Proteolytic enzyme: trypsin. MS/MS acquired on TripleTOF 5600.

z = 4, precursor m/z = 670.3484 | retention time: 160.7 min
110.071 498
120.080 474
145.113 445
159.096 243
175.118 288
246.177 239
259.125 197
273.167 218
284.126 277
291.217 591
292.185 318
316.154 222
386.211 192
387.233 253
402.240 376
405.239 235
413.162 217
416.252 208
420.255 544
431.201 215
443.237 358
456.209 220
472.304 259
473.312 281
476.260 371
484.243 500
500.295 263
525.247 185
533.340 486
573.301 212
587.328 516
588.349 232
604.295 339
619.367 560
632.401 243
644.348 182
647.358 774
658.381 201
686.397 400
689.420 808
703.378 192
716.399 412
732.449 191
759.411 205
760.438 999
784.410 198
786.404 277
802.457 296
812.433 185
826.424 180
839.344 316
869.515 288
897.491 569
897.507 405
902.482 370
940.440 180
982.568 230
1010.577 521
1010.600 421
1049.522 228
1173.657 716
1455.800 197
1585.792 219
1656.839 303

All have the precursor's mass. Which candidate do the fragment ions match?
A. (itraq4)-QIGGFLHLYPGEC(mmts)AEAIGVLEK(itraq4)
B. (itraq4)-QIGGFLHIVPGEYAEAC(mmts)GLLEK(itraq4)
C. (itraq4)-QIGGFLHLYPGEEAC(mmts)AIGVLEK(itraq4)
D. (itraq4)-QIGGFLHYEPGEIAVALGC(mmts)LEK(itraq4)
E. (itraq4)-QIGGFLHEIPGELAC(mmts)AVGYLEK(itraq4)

(itraq4)-QIGGFLHLYPGEEAC(mmts)AIGVLEK(itraq4), candidate C. How many b and y ions does each candidate match? 13 for A, 9 for B, 15 for C, 10 for D and 8 for E.

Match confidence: secure, 99%
Peak labels: 110.071 (immonium H), 120.080 (immonium F), 273.167 (b1), 291.217 (y1), 402.240 (y2-H2O), 413.162 (int PGEE), 420.255 (y2), 500.295 (b4), 533.340 (y3), 587.328 (b9++), 619.367 (a5), 632.401 (y4), 647.358 (b5), 689.420 (y5), 732.449 (a6), 760.438 (b6), 784.410 (b13-H2O++), 897.507 (b7), 1010.600 (b8), 1173.657 (b9), 1585.792 (b13), 1656.839 (b14)